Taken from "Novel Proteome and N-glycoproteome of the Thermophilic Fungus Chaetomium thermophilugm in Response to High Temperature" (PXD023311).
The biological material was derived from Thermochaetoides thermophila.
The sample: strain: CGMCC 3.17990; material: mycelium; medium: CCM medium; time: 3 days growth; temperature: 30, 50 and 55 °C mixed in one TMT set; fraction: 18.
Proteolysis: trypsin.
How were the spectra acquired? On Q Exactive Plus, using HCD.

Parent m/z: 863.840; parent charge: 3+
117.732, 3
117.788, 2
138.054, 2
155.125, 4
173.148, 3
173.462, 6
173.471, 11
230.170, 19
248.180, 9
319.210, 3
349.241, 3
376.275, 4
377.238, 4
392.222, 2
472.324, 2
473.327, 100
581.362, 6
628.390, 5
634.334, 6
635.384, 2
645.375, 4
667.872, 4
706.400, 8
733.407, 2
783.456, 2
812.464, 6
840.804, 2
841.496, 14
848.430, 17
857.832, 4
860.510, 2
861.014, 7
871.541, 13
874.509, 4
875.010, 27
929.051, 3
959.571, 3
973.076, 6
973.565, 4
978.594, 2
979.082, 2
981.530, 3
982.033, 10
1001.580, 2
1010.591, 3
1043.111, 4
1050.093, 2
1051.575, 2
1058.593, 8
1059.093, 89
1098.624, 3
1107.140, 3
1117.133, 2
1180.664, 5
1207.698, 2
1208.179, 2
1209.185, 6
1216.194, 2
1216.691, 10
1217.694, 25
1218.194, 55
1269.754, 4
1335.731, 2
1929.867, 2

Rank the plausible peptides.
[+229.1629]-FQEVDK[+229.1629]EGK[+229.1629]PVGDPK[+229.1629]
Probability: 99%

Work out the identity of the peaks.
ion	m/z
cleaved tag	230.17
a1	349.24
y1	376.28
b1	377.24
y2	473.33
y8++	628.39
b3	634.33
y4	645.38
b7++	667.87
b4	733.41
y6	841.50
b5	848.43
precursor-H2O+++	857.83
y10++	871.54
b9++	875.01
y11++	929.05
b11++	973.08
y12++	978.59
b12++	1001.58
y13++	1043.11
b13-H2O++	1050.09
b13++	1059.09
b14-H2O++	1098.62
y14++	1107.14

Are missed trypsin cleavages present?
1, namely after K6.

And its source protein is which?
acetyl-CoA C-acyltransferase (CTHT_0045020, G0S994, Chaetomium thermophilum), residues 216 to 230.

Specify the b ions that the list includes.
b1, b3, b4, b5, b7, b9, b11, b12 and b13.